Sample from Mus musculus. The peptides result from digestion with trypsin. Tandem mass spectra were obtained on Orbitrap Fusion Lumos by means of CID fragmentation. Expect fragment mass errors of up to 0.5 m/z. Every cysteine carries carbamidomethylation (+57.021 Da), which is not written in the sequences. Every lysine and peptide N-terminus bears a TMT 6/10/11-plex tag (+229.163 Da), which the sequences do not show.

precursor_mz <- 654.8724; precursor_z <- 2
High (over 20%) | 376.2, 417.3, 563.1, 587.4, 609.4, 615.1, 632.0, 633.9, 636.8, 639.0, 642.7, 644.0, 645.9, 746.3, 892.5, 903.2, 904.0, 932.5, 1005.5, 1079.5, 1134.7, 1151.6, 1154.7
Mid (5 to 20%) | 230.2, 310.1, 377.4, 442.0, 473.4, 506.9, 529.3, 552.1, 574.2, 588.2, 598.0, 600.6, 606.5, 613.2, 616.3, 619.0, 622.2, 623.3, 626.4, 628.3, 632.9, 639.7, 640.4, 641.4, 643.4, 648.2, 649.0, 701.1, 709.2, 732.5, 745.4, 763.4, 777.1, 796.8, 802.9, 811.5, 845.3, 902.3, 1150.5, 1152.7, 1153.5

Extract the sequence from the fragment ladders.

The precursor m/z of 654.8724 at charge 2+ translates to a neutral mass of 1307.730 Da.

We read the y series from the C-terminus, starting from water plus a proton (19.018):
y 417.3: +398.3 = an unread stretch
y 746.3: +329.0 = an unread stretch
y 845.3: +99.0 = V
y 932.5: +87.2 = S
The last y ion falls 376.2 short of MH+, which corresponds to F with the terminal +229.16

The b series is read from the N-terminus and starts from a proton (1.007):
b 563.1: +562.1 = a gap that fits F + W, or M(+15.99) + W, after taking off the terminal +229.16 (order open)
b 763.4: +200.3 = a gap that fits A + E, or L/I + S, or T + V (order open)
b 892.5: +129.1 = E
b 1005.5: +113.0 = L/I
b 1134.7: +129.2 = E
Mass difference, last b ion to MH+ minus H2O: 156.0 = R

Combined: FSV<gap 200.3>ELER. These steps give only the mass of each gap. Each L may be isoleucine.

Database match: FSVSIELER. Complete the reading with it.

200.3: SI, 200.116 by calculation
The whole peptide comes to 1307.729 Da, against 1307.730 measured.

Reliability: very strong, 99%
Identified fragments: 417.3 y3; 563.1 b3; 645.9 precursor-H2O^2; 745.4 b5-H2O; 746.3 y6; 763.4 b5; 845.3 y7; 892.5 b6; 932.5 y8; 1005.5 b7; 1134.7 b8